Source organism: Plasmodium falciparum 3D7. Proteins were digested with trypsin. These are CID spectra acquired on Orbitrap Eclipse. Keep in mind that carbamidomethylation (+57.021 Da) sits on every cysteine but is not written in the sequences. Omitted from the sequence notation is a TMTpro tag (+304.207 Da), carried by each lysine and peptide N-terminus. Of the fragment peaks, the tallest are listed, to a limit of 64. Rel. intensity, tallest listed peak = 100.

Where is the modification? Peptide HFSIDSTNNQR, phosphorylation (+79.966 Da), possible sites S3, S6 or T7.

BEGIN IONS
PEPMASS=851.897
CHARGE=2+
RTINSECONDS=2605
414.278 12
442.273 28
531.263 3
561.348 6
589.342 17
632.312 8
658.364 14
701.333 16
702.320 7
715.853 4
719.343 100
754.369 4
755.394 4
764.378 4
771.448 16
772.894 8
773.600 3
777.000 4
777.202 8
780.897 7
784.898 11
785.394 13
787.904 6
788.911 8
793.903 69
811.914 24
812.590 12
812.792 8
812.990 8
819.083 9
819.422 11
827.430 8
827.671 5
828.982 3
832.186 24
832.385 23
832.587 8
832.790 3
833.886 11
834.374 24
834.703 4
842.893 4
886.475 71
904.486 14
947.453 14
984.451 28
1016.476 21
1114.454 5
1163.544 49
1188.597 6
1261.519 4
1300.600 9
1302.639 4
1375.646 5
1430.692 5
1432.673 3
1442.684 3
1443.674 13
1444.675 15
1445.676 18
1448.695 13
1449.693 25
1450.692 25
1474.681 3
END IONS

With the modification on S3 there is a fit to y(6) at 719.343, y(7) at 834.374 and b(5) at 984.451; with it on S6 there is not. y(6) at 719.343, y(7) at 834.374 and b(5) at 984.451: consistent with S3, not with T7. It sits on S3: HFS[Phospho]IDSTNNQR.

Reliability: 99%
Fragment assignments: 414.278 -> a(1) | 442.273 -> b(1) | 531.263 -> y(4) | 561.348 -> a(2) | 589.342 -> b(2) | 632.312 -> y(5) | 658.364 -> b(3)-H3PO4 | 701.333 -> y(6)-H2O | 702.320 -> y(6)-NH3 | 715.853 -> b(10)-H3PO4 2+ | 719.343 -> y(6) | 771.448 -> b(4)-H3PO4 | 834.374 -> y(7) | 842.893 -> parent-H2O 2+ | 886.475 -> b(5)-H3PO4 | 947.453 -> y(8) | 984.451 -> b(5) | 1016.476 -> y(9)-H3PO4 | 1114.454 -> y(9) | 1163.544 -> y(10)-H3PO4 | 1188.597 -> b(8)-H3PO4 | 1261.519 -> y(10) | 1302.639 -> b(9)-H3PO4 | 1430.692 -> b(10)-H3PO4